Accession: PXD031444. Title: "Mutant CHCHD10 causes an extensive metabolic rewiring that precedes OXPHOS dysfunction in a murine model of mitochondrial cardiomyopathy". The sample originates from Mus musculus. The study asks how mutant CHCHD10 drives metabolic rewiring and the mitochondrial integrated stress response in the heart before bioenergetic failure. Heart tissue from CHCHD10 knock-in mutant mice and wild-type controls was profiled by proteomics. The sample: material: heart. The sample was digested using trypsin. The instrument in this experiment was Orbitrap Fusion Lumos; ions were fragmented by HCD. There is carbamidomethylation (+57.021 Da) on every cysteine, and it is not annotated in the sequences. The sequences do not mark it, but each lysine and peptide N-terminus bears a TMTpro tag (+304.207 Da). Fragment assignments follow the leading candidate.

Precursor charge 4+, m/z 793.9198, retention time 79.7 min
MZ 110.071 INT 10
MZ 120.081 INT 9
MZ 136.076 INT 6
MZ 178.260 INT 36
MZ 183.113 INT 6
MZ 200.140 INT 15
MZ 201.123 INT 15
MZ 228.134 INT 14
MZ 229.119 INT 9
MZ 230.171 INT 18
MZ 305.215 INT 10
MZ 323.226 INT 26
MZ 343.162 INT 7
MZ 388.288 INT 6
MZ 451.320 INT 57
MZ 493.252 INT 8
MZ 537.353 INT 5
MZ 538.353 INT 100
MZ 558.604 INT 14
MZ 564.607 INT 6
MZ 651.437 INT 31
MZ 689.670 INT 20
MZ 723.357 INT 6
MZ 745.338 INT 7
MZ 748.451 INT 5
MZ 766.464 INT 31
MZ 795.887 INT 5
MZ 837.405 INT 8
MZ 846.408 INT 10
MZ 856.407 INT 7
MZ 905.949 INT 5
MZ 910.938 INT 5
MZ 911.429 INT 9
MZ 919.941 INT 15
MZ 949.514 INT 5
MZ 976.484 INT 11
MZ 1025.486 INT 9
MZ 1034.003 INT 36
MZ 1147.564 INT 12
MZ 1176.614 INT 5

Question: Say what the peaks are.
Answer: 451.320 = y1, 538.353 = y2, 651.437 = y3, 766.464 = y4, 795.887 = b10^2+, 846.408 = b11^2+, 564.607 = b11^3+, 919.941 = b12^2+, 976.484 = b13^2+, 1034.003 = b14^2+, 689.670 = b14^3+, 1147.564 = b16^2+, 748.451 = y4-H2O, 837.405 = b11-H2O^2+, 910.938 = b12-H2O^2+, 911.429 = b12-NH3^2+, 1025.486 = b14-NH3^2+, 183.113 = LS-H2O internal, 200.140 = LN-CO internal, 201.123 = LS internal, 228.134 = LN internal, 229.119 = LD internal, 343.162 = DLN internal, 110.071 = immonium H, 120.081 = immonium F, 136.076 = immonium Y, 305.215 = tag ion

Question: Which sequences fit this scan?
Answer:
1) NLQHHDYNTYTFLDLNLDLSK [high]

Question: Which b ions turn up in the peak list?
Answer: b10, b11, b12, b13, b14 and b16.

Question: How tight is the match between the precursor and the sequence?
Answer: The m/z calculates to 793.9194, so the error is +0.5 ppm.

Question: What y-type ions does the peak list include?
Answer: y1, y2, y3 and y4.